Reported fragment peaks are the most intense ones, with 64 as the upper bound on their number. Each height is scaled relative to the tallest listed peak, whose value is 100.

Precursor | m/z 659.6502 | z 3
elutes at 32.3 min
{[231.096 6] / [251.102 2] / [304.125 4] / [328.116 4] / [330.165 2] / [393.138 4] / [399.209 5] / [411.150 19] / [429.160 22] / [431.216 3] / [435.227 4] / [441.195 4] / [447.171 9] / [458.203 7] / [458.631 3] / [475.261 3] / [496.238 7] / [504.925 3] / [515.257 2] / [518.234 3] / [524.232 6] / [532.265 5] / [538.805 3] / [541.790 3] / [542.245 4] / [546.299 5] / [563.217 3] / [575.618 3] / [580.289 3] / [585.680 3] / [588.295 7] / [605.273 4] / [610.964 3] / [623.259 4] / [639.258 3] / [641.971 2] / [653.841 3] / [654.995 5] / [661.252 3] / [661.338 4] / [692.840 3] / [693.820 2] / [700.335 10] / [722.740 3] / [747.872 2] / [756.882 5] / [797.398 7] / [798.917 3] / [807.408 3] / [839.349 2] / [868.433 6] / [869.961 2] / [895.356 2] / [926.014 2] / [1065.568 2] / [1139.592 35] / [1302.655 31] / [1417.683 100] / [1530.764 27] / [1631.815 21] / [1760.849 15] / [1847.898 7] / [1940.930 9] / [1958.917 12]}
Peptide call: ESETIDYGTIAHNADGKR [0.99]
Molecular formula: C82H129N25O32
Calculated monoisotopic mass: 1975.9235 Da
Precursor mass error: +2.6 ppm
Matched intensity: 67%
Protein: DUF1573 domain-containing protein (Fjoh_1722, A5FJ62)
Position in protein: 44-61
Protein's organism: Flavobacterium johnsoniae
Order taken from the database: T9-I10, H12-N13, D15-R18
Assigned peaks: 231.096 is ET internal | 328.116 is b3-H2O+ | 330.165 is TID internal | 399.209 is y7++ | 429.160 is b4-H2O+ | 431.216 is SETI internal | 435.227 is YGTI internal | 447.171 is b4+ | 475.261 is y4+ | 541.790 is y10++ | 542.245 is b5-H2O+ | 546.299 is y5+ | 700.335 is y13-H2O++ | 756.882 is y14-H2O++ | 797.398 is y7+ | 807.408 is y15-H2O++ | 868.433 is y8+ | 895.356 is b8+ | 1139.592 is y11+ | 1302.655 is y12+ | 1417.683 is y13+ | 1530.764 is y14+ | 1631.815 is y15+ | 1760.849 is y16+ | 1847.898 is y17+

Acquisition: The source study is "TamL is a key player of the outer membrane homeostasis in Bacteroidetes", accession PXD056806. Taxon: Flavobacterium johnsoniae. The sample: medium: CYE medium. Protease for the digest: trypsin. Instrument = timsTOF Pro.